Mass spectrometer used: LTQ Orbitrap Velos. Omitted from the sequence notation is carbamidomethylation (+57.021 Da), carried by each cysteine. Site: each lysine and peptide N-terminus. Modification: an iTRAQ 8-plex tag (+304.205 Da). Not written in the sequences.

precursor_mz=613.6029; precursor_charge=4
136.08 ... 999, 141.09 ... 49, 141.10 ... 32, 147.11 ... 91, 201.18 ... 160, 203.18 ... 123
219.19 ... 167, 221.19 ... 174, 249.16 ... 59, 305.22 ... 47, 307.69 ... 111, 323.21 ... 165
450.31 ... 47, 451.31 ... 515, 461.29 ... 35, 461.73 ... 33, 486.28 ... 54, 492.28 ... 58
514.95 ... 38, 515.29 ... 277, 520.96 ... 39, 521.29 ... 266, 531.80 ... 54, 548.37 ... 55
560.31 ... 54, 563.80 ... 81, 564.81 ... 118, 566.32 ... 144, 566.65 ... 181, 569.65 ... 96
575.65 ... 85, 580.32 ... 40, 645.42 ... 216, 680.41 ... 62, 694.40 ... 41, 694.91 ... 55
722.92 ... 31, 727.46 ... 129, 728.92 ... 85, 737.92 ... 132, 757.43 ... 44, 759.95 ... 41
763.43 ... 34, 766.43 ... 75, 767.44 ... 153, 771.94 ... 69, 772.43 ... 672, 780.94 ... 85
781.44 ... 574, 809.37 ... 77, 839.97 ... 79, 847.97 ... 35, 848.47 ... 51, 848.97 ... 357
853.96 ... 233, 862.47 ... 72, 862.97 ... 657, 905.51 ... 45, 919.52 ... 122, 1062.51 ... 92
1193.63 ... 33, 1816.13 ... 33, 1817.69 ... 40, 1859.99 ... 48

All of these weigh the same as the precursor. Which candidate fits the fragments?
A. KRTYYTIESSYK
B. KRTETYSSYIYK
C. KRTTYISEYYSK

The answer is KRTETYSSYIYK, option B. Matched b and y ions stand at 4 for A, 11 for B and 3 for C.

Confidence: confident, 98%
Peaks accounted for:
451.31,y1
307.69,y2 2+
727.46,y3
694.40,b6 2+
737.92,b7 2+
492.28,b7 3+
781.44,b8 2+
521.29,b8 3+
862.97,b9 2+
575.65,b9 3+
919.52,b10 2+
728.92,b7-H2O 2+
772.43,b8-H2O 2+
853.96,b9-H2O 2+
136.08,imm. Y
305.22,tag ion
694.91,b6 2+ isotope